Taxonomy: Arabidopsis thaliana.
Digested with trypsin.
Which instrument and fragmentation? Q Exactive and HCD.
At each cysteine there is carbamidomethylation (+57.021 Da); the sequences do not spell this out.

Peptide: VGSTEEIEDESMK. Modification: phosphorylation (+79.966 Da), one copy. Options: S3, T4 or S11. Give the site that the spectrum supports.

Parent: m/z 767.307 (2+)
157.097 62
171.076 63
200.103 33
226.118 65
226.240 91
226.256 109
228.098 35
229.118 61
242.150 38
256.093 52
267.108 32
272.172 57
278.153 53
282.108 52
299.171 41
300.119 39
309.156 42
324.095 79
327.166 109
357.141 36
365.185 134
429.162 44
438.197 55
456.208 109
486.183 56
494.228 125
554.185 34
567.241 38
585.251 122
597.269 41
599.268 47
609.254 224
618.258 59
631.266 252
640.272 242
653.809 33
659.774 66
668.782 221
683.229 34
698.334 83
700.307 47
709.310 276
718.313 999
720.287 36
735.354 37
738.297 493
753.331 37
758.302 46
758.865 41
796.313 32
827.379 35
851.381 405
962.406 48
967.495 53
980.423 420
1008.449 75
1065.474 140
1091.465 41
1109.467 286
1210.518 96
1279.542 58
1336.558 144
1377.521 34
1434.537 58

A modification at S3 accounts for b3 at 324.095 and y10 at 1210.518, whereas one at T4 does not. y6 at 738.297, y7 at 851.381 and y8 at 980.423 can be explained by S3 but not by S11. VGS(+79.97)TEEIEDESMK, with S3 as the site.

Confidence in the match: confident, 99%
Peak labels:
| m/z | ion |
|---|---|
| 278.153 | y2 |
| 365.185 | y3 |
| 494.228 | y4 |
| 609.254 | y5 |
| 738.297 | y6 |
| 851.381 | y7 |
| 980.423 | y8 |
| 1109.467 | y9 |
| 1210.518 | y10 |
| 1377.521 | y11 |
| 1434.537 | y12 |
| 157.097 | b2 |
| 324.095 | b3 |
| 554.185 | b5 |
| 683.229 | b6 |
| 796.313 | b7 |
| 720.287 | y6-H2O |
| 962.406 | y8-H2O |
| 1091.465 | y9-H2O |
| 1279.542 | y11-H3PO4 |
| 640.272 | y11-H3PO4 2+ |
| 1336.558 | y12-H3PO4 |
| 668.782 | y12-H3PO4 2+ |
| 226.118 | b3-H3PO4 |
| 327.166 | b4-H3PO4 |
| 456.208 | b5-H3PO4 |
| 585.251 | b6-H3PO4 |
| 698.334 | b7-H3PO4 |
| 827.379 | b8-H3PO4 |
| 718.313 | p-H3PO4 2+ |
| 758.302 | p-H2O 2+ |